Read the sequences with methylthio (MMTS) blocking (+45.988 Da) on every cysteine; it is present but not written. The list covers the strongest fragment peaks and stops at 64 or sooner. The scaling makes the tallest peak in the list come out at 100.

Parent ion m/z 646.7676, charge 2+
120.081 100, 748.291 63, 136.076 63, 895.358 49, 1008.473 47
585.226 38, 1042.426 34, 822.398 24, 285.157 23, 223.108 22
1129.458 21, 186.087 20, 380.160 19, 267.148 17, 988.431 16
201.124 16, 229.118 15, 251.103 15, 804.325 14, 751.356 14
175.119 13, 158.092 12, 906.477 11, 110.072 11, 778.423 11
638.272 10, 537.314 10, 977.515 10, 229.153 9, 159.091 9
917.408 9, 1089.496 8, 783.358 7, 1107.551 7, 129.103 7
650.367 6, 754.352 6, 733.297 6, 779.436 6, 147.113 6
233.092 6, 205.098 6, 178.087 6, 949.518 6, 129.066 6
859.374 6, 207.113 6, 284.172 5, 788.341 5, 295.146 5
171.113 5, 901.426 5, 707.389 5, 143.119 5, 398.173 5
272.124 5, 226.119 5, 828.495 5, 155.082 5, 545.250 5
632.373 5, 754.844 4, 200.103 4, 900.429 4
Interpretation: YSFFYGCGFR
Probability correct: 99%
Also possible: none
Precursor error: +4.0 ppm; Intensity explained: 53%; Observed mass: 1291.521 Da; Order not shown by the fragments: G6-F9
Ion assignments: 120.08 (imm. F) | 748.29 (y6) | 136.08 (imm. Y) | 895.36 (y7) | 585.23 (y5) | 1042.43 (y8) | 223.11 (a2) | 1129.46 (y9) | 380.16 (b3-H2O) | 267.15 (internal FF-CO) | 251.10 (b2) | 175.12 (y1) | 158.09 (y1-NH3) | 233.09 (b2-H2O) | 205.10 (internal GF) | 295.15 (internal FF) | 398.17 (b3)
Further peaks fit a co-eluting peptide: NAVWALSNLCR (2+, m/z 646.82): 186.09 (b2) | 285.16 (b3) | 638.27 (y5) | 751.36 (y6) | 822.40 (y7) | 1008.47 (y8)

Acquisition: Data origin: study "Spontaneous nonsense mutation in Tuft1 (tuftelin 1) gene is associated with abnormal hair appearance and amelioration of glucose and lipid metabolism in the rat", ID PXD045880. Organism: Rattus norvegicus. Recorded for this sample: strain: BXH6 recombinant inbred; material: liver; genotype: Tuft1 nonsense mutant. The proteins had been digested by trypsin. Instrument = Orbitrap Exploris 480; fragmentation = HCD.